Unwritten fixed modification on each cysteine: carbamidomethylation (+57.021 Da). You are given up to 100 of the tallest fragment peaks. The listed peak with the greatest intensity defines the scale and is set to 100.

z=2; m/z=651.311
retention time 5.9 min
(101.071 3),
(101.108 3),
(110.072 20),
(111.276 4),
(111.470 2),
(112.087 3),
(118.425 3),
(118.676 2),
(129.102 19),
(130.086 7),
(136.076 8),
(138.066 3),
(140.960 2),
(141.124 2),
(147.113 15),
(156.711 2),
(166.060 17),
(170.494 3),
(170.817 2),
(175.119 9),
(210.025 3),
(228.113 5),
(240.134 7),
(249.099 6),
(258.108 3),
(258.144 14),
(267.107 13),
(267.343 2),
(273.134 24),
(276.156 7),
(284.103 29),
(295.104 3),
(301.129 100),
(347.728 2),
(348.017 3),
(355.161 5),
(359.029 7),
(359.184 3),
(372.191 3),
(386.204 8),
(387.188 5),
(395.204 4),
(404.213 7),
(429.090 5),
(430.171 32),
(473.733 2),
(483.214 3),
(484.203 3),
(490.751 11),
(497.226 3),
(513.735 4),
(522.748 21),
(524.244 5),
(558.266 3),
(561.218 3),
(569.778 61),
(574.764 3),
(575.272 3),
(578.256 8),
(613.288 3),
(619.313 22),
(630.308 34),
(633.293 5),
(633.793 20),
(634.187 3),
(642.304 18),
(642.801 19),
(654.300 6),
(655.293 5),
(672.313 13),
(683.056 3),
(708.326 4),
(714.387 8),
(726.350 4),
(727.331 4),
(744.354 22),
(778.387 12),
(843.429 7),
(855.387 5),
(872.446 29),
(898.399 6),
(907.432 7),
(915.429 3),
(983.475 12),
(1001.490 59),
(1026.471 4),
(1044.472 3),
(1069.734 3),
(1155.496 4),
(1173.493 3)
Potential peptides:
  YHEKNPEQEK (confidence 0.99)
Mods: none
Elemental formula: C56H84N16O20
Calculated monoisotopic mass: 1300.6048 Da
Share of listed intensity explained: 67%
Backbone bonds with an ion: 8 of 9
From protein: Eukaryotic translation initiation factor 3 subunit C (AXG93_1247s1120, A0A176WN22)
Residues: 617-626
Precursor neutral mass: 1300.607 Da
Residues the ladder does not order: P6-E7
Peak annotations: 147.113 [y1+] | 276.156 [y2+] | 404.213 [y3+] | 630.308 [y5+] | 744.354 [y6+] | 872.446 [y7+] | 1001.490 [y8+] | 569.778 [y9++] | 301.129 [b2+] | 430.171 [b3+] | 558.266 [b4+] | 672.313 [b5+] | 898.399 [b7+] | 1026.471 [b8+] | 513.735 [b8++] | 1155.496 [b9+] | 578.256 [b9++] | 129.102 [y1-H2O+] | 130.086 [y1-NH3+] | 258.144 [y2-H2O+] | 386.204 [y3-H2O+] | 387.188 [y3-NH3+] | 613.288 [y5-NH3+] | 727.331 [y6-NH3+] | 983.475 [y8-H2O+] | 654.300 [b5-H2O+] | 273.134 [a2+] | 642.304 [precursor-H2O++] | 642.801 [precursor-NH3++] | 249.099 [HE-H2O internal] | 258.108 [EQ internal] | 267.107 [HE internal] | 355.161 [PEQ internal] | 395.204 [HEK internal] | 484.203 [PEQE internal] | 101.071 [Imm-Q] | 101.108 [Imm-K] | 110.072 [Imm-H] | 136.076 [Imm-Y]

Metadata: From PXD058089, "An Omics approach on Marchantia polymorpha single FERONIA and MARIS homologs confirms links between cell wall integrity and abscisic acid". This sample is of Marchantia polymorpha origin. Recorded for this sample: run type: fraction series; material: thallus with rhizoids; pooled conditions: Tak-1, Tak-2, Mpfer-1, Mpmri-1; extract: strong cation exchange fractionation; fraction: SCX fraction 8. Cleavage enzyme: trypsin. Fragmentation: HCD; instrument: Q Exactive Plus.